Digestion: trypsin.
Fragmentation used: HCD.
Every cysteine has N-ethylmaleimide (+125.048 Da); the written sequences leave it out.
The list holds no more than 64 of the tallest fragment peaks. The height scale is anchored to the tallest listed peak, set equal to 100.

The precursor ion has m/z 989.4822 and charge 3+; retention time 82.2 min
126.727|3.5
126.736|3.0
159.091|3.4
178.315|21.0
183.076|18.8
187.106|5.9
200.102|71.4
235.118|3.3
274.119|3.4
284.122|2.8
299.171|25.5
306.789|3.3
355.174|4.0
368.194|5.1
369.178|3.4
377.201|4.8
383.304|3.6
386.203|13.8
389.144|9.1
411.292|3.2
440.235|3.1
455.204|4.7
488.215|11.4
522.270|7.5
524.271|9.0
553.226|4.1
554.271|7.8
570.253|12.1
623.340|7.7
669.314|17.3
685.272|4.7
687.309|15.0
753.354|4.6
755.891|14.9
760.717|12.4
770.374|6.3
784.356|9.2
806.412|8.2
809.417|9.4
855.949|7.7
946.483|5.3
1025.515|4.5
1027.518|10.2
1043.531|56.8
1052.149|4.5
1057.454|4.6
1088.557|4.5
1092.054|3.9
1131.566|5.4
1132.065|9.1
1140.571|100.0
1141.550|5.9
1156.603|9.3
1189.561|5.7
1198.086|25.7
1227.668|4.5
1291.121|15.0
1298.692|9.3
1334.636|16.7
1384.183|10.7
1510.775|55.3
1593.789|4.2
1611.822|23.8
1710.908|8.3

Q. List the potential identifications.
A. AQVSWDPETNQVTPDAALPHWVFTEK
Certainty: 99%

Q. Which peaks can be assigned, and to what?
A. 377.201 (y(3)+ +TEK); 524.271 (y(4)+ +F); 623.340 (y(5)+ +V); 809.417 (y(6)+ +W); 946.483 (y(7)+ +H); 1043.531 (y(8)+ +P); 522.270 (y(8)++); 1156.603 (y(9)+ +L); 1227.668 (y(10)+ +A); 1298.692 (y(11)+ +A); 1510.775 (y(13)+ +PD); 755.891 (y(13)++); 1611.822 (y(14)+ +T); 806.412 (y(14)++); 1710.908 (y(15)+ +V); 855.949 (y(15)++); 1027.518 (y(18)++ +TNQ); 1092.054 (y(19)++ +E); 1140.571 (y(20)++ +P); 1198.086 (y(21)++ +D); 1291.121 (y(22)++ +W); 1334.636 (y(23)++ +S); 1384.183 (y(24)++ +V); 200.102 (b(2)+ +AQ); 299.171 (b(3)+ +V); 386.203 (b(4)+ +S); 687.309 (b(6)+ +WD); 784.356 (b(7)+ +P); 1025.515 (y(8)-H2O+); 1593.789 (y(14)-H2O+); 1131.566 (y(20)-H2O++); 1132.065 (y(20)-NH3++); 1189.561 (y(21)-NH3++); 183.076 (b(2)-NH3+); 368.194 (b(4)-H2O+); 369.178 (b(4)-NH3+); 554.271 (b(5)-H2O+); 187.106 (VS internal); 235.118 (PH internal); 274.119 (SW internal); 284.122 (PDA internal); 389.144 (SWD internal); 488.215 (VSWD internal); 570.253 (PETNQ internal); 159.091 (imm(W))

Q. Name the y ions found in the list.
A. y3, y4, y5, y6, y7, y8, y9, y10, y11, y13, y14, y15, y18, y19, y20, y21, y22, y23 and y24.